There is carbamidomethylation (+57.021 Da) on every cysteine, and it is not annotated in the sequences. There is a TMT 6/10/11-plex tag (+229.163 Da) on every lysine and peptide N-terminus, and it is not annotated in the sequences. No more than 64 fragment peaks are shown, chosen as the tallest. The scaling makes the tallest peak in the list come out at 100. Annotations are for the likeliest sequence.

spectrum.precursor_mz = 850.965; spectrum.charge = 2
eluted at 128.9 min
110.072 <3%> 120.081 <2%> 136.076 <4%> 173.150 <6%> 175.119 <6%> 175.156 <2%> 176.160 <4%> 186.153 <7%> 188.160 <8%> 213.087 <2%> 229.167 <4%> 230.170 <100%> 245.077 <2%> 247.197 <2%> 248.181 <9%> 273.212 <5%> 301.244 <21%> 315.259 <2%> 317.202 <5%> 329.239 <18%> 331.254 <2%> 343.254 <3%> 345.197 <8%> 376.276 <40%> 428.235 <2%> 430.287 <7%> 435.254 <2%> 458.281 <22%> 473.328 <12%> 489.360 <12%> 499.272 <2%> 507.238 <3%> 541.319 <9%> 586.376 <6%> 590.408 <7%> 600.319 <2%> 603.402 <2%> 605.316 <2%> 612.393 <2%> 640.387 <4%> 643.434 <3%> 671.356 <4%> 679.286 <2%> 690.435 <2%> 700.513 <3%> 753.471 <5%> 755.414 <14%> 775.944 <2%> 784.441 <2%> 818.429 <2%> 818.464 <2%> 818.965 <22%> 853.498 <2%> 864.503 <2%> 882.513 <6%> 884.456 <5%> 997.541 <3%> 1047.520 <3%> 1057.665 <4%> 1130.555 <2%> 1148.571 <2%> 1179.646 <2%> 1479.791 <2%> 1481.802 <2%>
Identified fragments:
  136.076 imm. Y
  230.170 cleaved tag
  301.244 a1
  329.239 b1
  376.276 y1
  430.287 a2
  458.281 b2
  489.360 y2
  499.272 y6++
  541.319 b3-CH4SO
  590.408 y3
  605.316 b3
  640.387 b4-CH4SO
  753.471 y4
  755.414 b5-CH4SO
  818.965 precursor-CH4SO++
  864.503 y5-H2O
  882.513 y5
  884.456 b6-CH4SO
  997.541 y6
  1047.520 b7-CH4SO
  1148.571 b8-CH4SO
  1179.646 y8-CH4SO
Potential peptides:
- VEM[+15.9949]VDEYTIK (99%)
Elemental formula: C70[13C]8H127N13[15N]2O24S
Calculated monoisotopic mass: 1699.9108 Da
Matched intensity: 68%
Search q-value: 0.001
Observed mass: 1699.915 Da

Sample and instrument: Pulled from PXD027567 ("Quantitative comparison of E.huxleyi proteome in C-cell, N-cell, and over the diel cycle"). Species sampled: Emiliania huxleyi. Enzyme: trypsin. Mass spectrometer Q Exactive HF, fragmentation HCD.